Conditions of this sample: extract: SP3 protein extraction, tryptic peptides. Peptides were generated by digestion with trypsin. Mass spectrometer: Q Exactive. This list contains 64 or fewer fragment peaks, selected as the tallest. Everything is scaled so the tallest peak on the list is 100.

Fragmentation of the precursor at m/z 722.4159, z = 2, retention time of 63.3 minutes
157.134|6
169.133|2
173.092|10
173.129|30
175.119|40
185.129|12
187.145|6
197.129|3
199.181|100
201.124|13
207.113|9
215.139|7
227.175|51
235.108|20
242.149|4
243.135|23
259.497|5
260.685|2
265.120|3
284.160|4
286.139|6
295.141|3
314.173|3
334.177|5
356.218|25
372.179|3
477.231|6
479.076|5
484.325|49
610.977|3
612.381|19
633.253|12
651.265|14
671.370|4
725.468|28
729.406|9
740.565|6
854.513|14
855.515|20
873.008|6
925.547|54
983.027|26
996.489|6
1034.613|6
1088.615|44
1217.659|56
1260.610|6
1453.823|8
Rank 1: LIEYAQ[Deamidated]LQPVLR
Confidence in the match: very strong, 99%
Calculated mass: 1442.8133 Da | Precursor mass error: +2.7 ppm | Intensity explained: 70% | Order taken from the database: P9-L11
Ions assigned: 199.181 a2, 1217.659 y10, 925.547 y8, 227.175 b2, 484.325 y4, 1088.615 y9, 175.119 y1, 725.468 y6, 356.218 b3, 243.135 IE internal, 235.108 YA internal, 612.381 y5, 854.513 y7, 207.113 YA-CO internal, 215.139 IE-CO internal, 477.231 IEYA internal, 242.149 LQ internal, 197.129 PV internal, 314.173 AQ[Deamidated]L internal, 169.133 PV-CO internal